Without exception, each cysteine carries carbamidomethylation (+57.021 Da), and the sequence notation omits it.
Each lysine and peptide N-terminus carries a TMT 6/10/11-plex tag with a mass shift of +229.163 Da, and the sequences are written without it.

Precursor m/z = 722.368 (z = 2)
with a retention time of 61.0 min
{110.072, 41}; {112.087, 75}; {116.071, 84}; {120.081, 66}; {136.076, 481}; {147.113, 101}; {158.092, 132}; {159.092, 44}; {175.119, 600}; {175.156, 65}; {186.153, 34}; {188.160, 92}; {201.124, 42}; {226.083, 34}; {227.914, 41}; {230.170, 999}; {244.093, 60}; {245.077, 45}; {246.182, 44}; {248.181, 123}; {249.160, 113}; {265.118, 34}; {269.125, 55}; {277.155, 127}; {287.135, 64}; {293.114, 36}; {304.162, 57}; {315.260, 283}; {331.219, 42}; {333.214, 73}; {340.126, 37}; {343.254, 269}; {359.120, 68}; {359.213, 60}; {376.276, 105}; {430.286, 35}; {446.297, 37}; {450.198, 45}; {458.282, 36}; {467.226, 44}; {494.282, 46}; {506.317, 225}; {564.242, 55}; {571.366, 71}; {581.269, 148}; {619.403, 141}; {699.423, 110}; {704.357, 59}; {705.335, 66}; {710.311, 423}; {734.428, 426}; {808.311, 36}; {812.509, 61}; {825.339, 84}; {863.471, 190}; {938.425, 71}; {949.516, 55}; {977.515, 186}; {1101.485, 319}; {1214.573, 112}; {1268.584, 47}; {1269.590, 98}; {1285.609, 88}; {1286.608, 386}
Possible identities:
#1 IYLDENYER, 0.99
Mods: only the fixed ones; Formula: C62[13C]4H99N14[15N]O21; Cleavages seen: 8 of 8; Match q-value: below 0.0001; Neutral mass: 1442.721 Da; Order not shown by the fragments: none
Ions assigned: 175.119: y1; 304.162: y2; 467.226: y3; 581.269: y4; 710.311: y5; 825.339: y6; 938.425: y7; 1101.485: y8; 343.254: b1; 506.317: b2; 619.403: b3; 734.428: b4; 863.471: b5; 977.515: b6; 158.092: y1-NH3; 287.135: y2-NH3; 450.198: y3-NH3; 564.242: y4-NH3; 808.311: y6-NH3; 315.260: a1; 949.516: a6; 226.083: internal-EN-H2O; 244.093: internal-EN; 245.077: internal-DE; 249.160: internal-YL-CO; 265.118: internal-YE-CO; 277.155: internal-YL; 293.114: internal-YE; 359.120: internal-DEN; 112.087: Imm-R-NH3; 136.076: Imm-Y; 230.170: whole tag

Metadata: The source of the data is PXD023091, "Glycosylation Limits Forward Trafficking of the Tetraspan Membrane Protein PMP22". Species: Homo sapiens. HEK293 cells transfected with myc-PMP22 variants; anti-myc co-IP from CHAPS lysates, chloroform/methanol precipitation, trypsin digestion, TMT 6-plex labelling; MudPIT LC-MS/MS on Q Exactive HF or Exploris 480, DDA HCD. Sample conditions: strain: HEK293; material: cell lysate; treatment: anti-myc co-immunoprecipitation (PMP22 bait); extract: anti-myc immunoprecipitate; method: TMT 6-plex, MudPIT LC-MS/MS. Proteins were subjected to digestion with trypsin. Method used for fragmentation: HCD.